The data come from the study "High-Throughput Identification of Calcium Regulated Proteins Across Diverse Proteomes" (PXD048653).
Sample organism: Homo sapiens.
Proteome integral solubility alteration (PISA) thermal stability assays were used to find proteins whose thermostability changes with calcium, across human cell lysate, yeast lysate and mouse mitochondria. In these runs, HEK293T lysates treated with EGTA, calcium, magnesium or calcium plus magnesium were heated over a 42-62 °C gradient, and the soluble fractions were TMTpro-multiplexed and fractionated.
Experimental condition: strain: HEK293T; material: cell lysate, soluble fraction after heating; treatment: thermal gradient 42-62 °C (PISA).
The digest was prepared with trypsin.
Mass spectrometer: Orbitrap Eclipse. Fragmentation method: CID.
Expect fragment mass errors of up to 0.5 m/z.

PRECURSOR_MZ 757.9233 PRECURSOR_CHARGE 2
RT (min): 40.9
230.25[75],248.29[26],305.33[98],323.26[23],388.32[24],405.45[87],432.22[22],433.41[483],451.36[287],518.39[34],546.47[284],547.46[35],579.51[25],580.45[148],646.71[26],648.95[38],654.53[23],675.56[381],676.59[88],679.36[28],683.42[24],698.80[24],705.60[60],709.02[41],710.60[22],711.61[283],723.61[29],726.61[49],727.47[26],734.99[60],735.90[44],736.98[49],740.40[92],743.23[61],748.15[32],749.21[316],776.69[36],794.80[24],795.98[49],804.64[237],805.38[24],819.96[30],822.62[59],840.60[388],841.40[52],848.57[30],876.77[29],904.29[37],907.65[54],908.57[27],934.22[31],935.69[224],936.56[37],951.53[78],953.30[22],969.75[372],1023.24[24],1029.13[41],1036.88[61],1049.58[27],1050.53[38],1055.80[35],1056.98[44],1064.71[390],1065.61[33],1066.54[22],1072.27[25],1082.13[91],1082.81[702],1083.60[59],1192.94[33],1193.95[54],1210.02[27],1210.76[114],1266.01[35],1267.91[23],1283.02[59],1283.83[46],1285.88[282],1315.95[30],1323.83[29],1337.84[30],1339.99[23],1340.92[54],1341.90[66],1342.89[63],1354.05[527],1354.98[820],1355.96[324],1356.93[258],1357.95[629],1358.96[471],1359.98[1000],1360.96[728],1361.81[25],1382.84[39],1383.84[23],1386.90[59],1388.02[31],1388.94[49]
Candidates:
- (+304.21)-QIEEMEK(+304.21) (confidence 0.98)
Modifications: a TMTpro tag on the N-terminus and a TMTpro tag on K7 | Formula: C53[13C]14H113N11[15N]4O21S | Calculated mass: 1513.8307 Da | Intensity explained: 39% | Bonds covered: 6 of 6 | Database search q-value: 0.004 | Protein's organism: Homo sapiens | Residues the ladder does not order: none
Fragment annotation: 405.45 (a1), 433.41 (b1), 451.36 (y1), 546.47 (b2), 547.46 (b2 M+1), 580.45 (y2), 675.56 (b3), 676.59 (b3 M+1), 711.61 (y3), 749.21 (parent-H2O^2), 804.64 (b4), 822.62 (y4-H2O), 840.60 (y4), 841.40 (y4 M+1), 907.65 (a5), 935.69 (b5), 936.56 (b5 M+1), 951.53 (y5-H2O), 969.75 (y5), 1064.71 (b6), 1082.81 (y6)